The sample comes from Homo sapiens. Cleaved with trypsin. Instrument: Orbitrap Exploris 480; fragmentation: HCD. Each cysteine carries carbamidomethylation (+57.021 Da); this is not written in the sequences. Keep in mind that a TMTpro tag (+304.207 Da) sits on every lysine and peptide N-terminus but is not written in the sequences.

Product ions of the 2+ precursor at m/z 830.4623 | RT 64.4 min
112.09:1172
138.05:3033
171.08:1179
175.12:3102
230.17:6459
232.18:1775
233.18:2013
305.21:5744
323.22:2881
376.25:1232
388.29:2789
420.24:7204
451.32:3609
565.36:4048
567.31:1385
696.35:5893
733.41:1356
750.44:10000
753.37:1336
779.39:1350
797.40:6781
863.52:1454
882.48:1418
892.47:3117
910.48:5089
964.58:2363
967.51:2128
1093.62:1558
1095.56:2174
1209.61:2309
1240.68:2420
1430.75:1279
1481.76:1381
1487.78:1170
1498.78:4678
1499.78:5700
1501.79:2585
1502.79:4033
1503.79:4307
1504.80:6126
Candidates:
1. DFETIGQNK | secure
Modified residues: only the fixed ones | Explained intensity: 55% | Bond coverage: 8 of 8 | Protein match: Myoferlin (MYOF, Q9NZM1) | Residues: 71-79
Fragment annotation: whole tag = 305.21 | b1 = 420.24 | y1 = 451.32 | y2 = 565.36 | b2 = 567.31 | b3 = 696.35 | y4-NH3 = 733.41 | y4 = 750.44 | b4-H2O = 779.39 | b4 = 797.40 | y5 = 863.52 | a5 = 882.48 | b5-H2O = 892.47 | b5 = 910.48 | y6 = 964.58 | b6 = 967.51 | y7 = 1093.62 | b7 = 1095.56 | b8 = 1209.61 | y8 = 1240.68